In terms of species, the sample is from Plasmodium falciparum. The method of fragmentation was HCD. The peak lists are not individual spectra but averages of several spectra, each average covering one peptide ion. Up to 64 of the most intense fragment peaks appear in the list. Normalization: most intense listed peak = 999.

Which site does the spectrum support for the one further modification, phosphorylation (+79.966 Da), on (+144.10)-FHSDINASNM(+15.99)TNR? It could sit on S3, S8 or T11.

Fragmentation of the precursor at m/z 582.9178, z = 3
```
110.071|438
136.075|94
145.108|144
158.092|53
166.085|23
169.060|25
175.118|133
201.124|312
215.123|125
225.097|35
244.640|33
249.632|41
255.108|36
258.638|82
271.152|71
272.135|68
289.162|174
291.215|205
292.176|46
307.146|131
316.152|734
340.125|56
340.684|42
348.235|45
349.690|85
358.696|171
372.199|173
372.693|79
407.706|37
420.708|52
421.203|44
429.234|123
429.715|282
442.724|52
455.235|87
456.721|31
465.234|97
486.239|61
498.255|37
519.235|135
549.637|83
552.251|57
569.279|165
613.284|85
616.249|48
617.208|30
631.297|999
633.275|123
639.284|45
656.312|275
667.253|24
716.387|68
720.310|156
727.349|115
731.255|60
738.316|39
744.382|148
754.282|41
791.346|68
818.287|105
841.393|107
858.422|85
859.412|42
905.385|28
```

Supporting ion data: y4 at 617.208, b10^2 at 639.284 and y5 at 731.255. Fit: T11, not S8. Putting the modification on T11 matches b4^2 at 316.152, b6^2 at 429.715 and b4 at 631.297; putting it on S3 does not. The position is T11, as in (+144.10)-FHSDINASNM(+15.99)T(+79.97)NR.

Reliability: 99%
Marked peaks:
- y1, 175.118
- y2, 289.162
- y4, 617.208
- y5, 731.255
- y6, 818.287
- y10^2, 616.249
- b1, 292.176
- b2, 429.234
- b2^2, 215.123
- b3^2, 258.638
- b4, 631.297
- b4^2, 316.152
- b5, 744.382
- b5^2, 372.693
- b6, 858.422
- b6^2, 429.715
- b7^2, 465.234
- b10^2, 639.284
- y1-NH3, 158.092
- y2-H2O, 271.152
- y2-NH3, 272.135
- y3-H3PO4, 372.199
- y4-H3PO4, 519.235
- y5-H3PO4, 633.275
- y5-CH4SO, 667.253
- y6-H3PO4, 720.310
- y6-CH4SO, 754.282
- y7-H3PO4, 791.346
- y8-H3PO4, 905.385
- b3-H2O, 498.255
- b3-H2O^2, 249.632
- b4-H2O, 613.284
- b4-H2O^2, 307.146
- b6-NH3, 841.393
- b6-H2O^2, 420.708
- b6-NH3^2, 421.203
- b7-NH3^2, 456.721
- a5, 716.387
- HS internal, 225.097
- HSD internal, 340.125
- imm(H), 110.071
- tag ion, 145.108
- b6 M+1, 859.412